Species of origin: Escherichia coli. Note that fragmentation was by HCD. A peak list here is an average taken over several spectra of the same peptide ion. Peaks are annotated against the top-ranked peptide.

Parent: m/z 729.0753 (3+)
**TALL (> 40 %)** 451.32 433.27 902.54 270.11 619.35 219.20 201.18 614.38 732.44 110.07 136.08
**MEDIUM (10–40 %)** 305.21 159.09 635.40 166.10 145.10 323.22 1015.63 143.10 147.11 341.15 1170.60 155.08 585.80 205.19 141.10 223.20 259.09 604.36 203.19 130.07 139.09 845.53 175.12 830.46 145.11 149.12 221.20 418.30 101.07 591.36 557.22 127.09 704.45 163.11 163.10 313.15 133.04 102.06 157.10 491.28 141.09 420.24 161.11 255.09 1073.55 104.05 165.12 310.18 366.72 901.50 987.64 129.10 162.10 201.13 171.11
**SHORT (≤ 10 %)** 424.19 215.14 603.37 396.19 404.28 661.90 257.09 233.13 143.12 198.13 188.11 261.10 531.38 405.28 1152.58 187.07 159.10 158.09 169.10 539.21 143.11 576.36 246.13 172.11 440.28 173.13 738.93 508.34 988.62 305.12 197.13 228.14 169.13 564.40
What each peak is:
m/z 101.07: imm Q
m/z 136.08: imm Y
m/z 159.09: imm W
m/z 270.11: PGD internal
m/z 305.21: cleaved tag
m/z 341.15: PGDA internal
m/z 405.28: a(1)
m/z 433.27: b(1)
m/z 451.32: y(1)
m/z 557.22: PGDATD internal
m/z 585.80: y(8)++
m/z 591.36: a(2)
m/z 614.38: y(2)
m/z 619.35: b(2)
m/z 704.45: a(3)
m/z 732.44: b(3)
m/z 830.46: y(4)
m/z 845.53: b(4)
m/z 901.50: y(5)
m/z 902.54: b(5)
m/z 987.64: a(6)
m/z 988.62: a(6) iso1
m/z 1015.63: b(6)
m/z 1073.55: y(7)
m/z 1152.58: y(8)-H2O
m/z 1170.60: y(8)
Possible peptides:
1. (+304.21)-QWILGLPGDATDYK(+304.21), 99%
Chemical formula: C87[13C]14H157N23[15N]2O28
Calculated monoisotopic mass: 2184.2040 Da
Explained intensity: 45%
Protein: Outer-membrane lipoprotein LolB (lolB, P61320)
Location: 137-150
Order taken from the database: G8-D9, T11-D12